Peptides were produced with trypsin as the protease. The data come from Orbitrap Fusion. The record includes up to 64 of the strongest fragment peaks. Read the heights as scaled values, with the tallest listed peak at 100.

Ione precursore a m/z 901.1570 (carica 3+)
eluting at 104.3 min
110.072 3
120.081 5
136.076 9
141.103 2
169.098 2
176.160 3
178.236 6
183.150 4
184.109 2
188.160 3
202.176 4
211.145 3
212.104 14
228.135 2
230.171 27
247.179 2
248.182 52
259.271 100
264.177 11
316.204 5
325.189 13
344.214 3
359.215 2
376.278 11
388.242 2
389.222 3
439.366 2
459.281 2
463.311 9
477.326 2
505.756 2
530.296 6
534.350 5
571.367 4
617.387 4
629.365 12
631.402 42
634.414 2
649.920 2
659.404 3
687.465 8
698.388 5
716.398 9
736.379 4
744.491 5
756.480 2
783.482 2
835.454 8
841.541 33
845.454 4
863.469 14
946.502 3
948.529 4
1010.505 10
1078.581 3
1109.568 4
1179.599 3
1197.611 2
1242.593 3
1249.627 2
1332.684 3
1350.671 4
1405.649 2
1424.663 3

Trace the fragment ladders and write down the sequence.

Taking the precursor at m/z 901.1570 with its charge of 3+, we get a neutral mass of 2700.449 Da.

y series, C-terminal end first, starting from the mass of water plus a proton (19.018):
y1 376.278: +357.260 = K(+229.16)
y2 463.311: +87.033 = S
y3 534.350: +71.039 = A
y4 631.402: +97.052 = P
y5 744.491: +113.089 = L/I
y6 841.541: +97.050 = P
Difference between MH+ and the last y ion: 1859.92 = a gap (residues unknown)

b fragments, read from the N-terminus, starting with one proton (1.007):
b1 344.214: +343.207 = N with the terminal +229.16
b2 530.296: +186.082 = W
b3 629.365: +99.069 = V
b4 716.398: +87.033 = S
b5 863.469: +147.071 = F
b6 1010.505: +147.036 = M(+15.99)

Given the precursor mass, the b ion at 1010.505 and the y ion at 841.541 break bonds that are 850.42 apart: a gap (residues unknown)

These singly charged ions give only part of the sequence: (+229.16)-NWVSFM(+15.99)[gap 850.42]PLPASK(+229.16). Leu and Ile weigh the same, so both are written L.

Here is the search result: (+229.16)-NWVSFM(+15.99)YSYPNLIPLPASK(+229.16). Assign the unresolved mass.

850.42: YSYPNLI, 850.423 by calculation
The whole peptide comes to 2700.439 Da, against 2700.449 measured.

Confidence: 99%
Peaks accounted for: imm(F) at 120.08 | imm(Y) at 136.08 | whole tag at 230.17 | y4^2 at 316.20 | internal PNL at 325.19 | b1 at 344.21 | y1 at 376.28 | y2 at 463.31 | b2 at 530.30 | y3 at 534.35 | b3 at 629.37 | y4 at 631.40 | b4-H2O at 698.39 | b4 at 716.40 | y5 at 744.49 | y6 at 841.54 | b5-H2O at 845.45 | b5 at 863.47 | b6-CH4SO at 946.50 | b6 at 1010.51 | b7-CH4SO at 1109.57 | b8-H2O at 1242.59 | b9-H2O at 1405.65